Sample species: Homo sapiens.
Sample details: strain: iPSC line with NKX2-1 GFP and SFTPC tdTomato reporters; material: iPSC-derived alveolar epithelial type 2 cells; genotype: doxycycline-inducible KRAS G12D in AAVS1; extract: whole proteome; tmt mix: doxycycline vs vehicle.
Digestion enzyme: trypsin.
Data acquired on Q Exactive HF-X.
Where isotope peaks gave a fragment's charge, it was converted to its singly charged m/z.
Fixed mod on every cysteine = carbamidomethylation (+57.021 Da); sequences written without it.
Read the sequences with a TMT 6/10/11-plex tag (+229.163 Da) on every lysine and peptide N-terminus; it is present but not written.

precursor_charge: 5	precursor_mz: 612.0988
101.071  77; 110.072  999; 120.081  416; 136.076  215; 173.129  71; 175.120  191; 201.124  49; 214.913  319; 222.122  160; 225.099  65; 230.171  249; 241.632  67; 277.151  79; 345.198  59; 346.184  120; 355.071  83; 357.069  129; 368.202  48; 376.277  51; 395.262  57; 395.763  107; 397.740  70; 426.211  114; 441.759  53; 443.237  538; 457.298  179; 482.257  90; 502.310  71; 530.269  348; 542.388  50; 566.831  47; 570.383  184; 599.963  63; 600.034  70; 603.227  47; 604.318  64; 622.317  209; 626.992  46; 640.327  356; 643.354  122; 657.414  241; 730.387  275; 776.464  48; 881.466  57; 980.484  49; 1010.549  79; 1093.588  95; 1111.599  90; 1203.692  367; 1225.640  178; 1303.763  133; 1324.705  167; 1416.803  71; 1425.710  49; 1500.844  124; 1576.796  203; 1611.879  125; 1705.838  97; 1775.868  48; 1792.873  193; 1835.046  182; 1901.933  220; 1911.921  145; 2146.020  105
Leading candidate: LNLSHSETNVHDESHFSYSLSPGNR
Est. probability: 99%
Modifications: only the fixed ones
Molecular formula: C128[13C]4H199N38[15N]O45
Mass error: -0.3 ppm
Explained intensity: 64%
Source protein: Inactive tyrosine-protein kinase PRAG1 (PRAG1, Q86YV5)
Species: Homo sapiens
Ion assignments:
| m/z | ion |
|---|---|
| 110.072 | imm(H) |
| 443.237 | y(4) |
| 120.081 | imm(F) |
| 530.269 | y(5) |
| 730.387 | y(7) |
| 230.171 | cleaved tag |
| 657.414 | b(4) |
| 136.076 | imm(Y) |
| 1576.796 | b(12) |
| 1792.873 | b(14) |
| 175.120 | y(1) |
| 570.383 | b(3) |
| 457.298 | b(2) |
| 1225.640 | b(9) |
| 1324.705 | b(10) |
| 222.122 | y(4)++ |
| 1911.921 | b(15)-H2O |
| 643.354 | y(6) |
| 346.184 | y(3) |
| 426.211 | y(4)-NH3 |
| 2146.020 | b(17)-H2O |
| 1705.838 | b(13) |
| 1093.588 | b(8)-H2O |
| 1111.599 | b(8) |
| 1010.549 | b(7) |
| 173.129 | internal LS-CO |
| 397.740 | b(5)++ |
| 225.099 | internal SH |
| 604.318 | b(9)-H2O++ |
| 542.388 | a(3) |
| 201.124 | internal LS |
| 980.484 | y(9) |
| 776.464 | b(5)-H2O |